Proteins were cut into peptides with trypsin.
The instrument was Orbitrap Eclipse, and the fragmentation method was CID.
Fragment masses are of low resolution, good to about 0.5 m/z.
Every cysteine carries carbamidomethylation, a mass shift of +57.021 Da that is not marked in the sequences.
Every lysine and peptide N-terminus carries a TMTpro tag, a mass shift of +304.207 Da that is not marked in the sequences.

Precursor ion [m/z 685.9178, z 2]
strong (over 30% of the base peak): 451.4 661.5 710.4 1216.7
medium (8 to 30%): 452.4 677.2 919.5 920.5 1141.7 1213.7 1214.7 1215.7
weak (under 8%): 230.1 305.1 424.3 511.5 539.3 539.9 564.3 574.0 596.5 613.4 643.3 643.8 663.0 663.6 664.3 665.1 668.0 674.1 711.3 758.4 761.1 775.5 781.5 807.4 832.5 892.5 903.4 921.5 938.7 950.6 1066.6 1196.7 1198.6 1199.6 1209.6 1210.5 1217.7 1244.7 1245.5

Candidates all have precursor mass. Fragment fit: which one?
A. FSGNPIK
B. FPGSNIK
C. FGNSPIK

It is A, FSGNPIK.

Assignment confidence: firm, 99%
Peaks accounted for:
- y3, 661.5
- y1, 451.4
- b4, 710.4
- b6, 920.5
- parent-H2O^2+, 677.2
- y6, 919.5
- y5, 832.5
- b3, 596.5
- b4 isotope, 711.3
- y4, 775.5
- a6, 892.5
- b5, 807.4
- b2, 539.3
- a1, 424.3
- y2, 564.3
- b6 isotope, 921.5